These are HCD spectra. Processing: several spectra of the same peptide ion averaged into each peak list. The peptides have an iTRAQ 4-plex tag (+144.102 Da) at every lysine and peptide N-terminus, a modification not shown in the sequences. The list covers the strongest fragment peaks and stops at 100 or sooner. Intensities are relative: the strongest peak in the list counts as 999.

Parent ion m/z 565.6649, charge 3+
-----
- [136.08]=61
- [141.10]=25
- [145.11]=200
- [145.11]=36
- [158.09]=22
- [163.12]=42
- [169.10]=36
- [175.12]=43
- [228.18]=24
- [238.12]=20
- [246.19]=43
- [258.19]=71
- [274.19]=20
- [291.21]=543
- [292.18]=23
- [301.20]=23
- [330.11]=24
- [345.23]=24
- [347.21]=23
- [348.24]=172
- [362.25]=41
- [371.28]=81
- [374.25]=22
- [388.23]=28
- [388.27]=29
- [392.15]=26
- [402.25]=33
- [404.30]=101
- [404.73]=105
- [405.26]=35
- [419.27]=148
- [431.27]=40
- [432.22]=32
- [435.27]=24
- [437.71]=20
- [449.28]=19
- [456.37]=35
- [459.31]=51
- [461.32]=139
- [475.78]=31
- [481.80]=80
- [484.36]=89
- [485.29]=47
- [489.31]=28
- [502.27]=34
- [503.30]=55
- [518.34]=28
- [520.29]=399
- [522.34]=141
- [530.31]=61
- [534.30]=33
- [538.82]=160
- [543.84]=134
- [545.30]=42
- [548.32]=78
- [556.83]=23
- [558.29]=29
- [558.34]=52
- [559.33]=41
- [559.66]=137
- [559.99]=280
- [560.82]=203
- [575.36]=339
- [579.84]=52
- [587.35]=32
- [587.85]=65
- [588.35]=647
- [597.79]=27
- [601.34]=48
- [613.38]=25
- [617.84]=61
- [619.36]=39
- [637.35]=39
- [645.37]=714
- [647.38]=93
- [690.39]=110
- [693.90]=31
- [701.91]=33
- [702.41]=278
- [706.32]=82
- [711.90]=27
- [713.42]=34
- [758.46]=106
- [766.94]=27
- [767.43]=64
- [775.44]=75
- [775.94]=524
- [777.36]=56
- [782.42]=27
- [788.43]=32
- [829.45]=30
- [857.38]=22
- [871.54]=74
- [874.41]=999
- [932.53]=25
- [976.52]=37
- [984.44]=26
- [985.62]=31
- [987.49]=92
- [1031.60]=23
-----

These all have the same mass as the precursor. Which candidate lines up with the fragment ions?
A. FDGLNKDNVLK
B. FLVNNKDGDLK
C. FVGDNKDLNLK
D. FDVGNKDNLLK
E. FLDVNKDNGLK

E
b and y ions matched in the spectrum: 4 for A, 5 for B, 5 for C, 4 for D and 16 for E.

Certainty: almost certain, 99%
Explained peaks: 145.11 (cleaved tag); 274.19 (y1-17); 291.21 (y1); 292.18 (b1); 388.23 (int. KD); 404.30 (y2); 405.26 (b2); 461.32 (y3); 481.80 (y6^2+); 502.27 (int. NKD); 503.30 (b6^2+); 520.29 (b3); 530.31 (y7-17^2+); 538.82 (y7^2+); 558.34 (y4-17); 559.66 (prec-18^3+); 559.99 (prec-17^3+); 560.82 (b7^2+); 575.36 (y4); 579.84 (y8-17^2+); 588.35 (y8^2+); 601.34 (b4-18); 617.84 (b8^2+); 619.36 (b4); 690.39 (y5); 702.41 (y10^2+)